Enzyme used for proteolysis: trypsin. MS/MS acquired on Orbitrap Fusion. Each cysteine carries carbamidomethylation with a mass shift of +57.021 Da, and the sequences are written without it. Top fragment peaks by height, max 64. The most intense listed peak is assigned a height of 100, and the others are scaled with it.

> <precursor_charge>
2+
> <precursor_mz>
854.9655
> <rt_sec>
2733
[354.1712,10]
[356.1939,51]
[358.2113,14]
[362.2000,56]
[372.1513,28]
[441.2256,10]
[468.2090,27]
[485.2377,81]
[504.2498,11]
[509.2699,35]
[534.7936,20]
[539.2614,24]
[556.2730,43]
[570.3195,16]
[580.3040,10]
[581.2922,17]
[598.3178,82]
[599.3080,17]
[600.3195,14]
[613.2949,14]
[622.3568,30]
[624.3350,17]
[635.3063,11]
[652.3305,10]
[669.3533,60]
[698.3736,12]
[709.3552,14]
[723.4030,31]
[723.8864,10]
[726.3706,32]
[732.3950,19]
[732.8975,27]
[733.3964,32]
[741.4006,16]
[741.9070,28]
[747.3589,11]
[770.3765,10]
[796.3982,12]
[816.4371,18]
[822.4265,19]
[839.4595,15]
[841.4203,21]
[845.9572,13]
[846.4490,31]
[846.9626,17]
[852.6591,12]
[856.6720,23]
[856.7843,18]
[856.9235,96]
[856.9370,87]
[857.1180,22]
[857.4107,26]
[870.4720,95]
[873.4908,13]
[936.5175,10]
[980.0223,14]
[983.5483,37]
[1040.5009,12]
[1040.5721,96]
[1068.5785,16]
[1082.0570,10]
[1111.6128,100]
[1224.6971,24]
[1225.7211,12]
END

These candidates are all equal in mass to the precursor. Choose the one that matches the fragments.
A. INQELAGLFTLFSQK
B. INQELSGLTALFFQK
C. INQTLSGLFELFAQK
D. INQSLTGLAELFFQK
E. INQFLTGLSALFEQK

INQELAGLFTLFSQK (A). Match counts for b and y ions: 16 for A, 6 for B, 3 for C, 2 for D and 3 for E.

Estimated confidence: 0.99
Explained peaks: b3 356.19; y3 362.20; int. NQE 372.15; b4-17 468.21; b4 485.24; y4 509.27; a5 570.32; b5-18 580.30; b5-17 581.29; b5 598.32; y5 622.36; b6-17 652.33; b6 669.35; b7-17 709.36; y6 723.40; b7 726.37; y13-18^2+ 732.40; y13-17^2+ 732.90; y13-17^2+ M+1 733.40; y13^2+ 741.40; y13^2+ M+1 741.91; b8-17 822.43; b8 839.46; prec-18^2+ 845.96; prec-17^2+ 846.45; y7 870.47; y8 983.55; y9 1040.57; y10 1111.61; y11 1224.70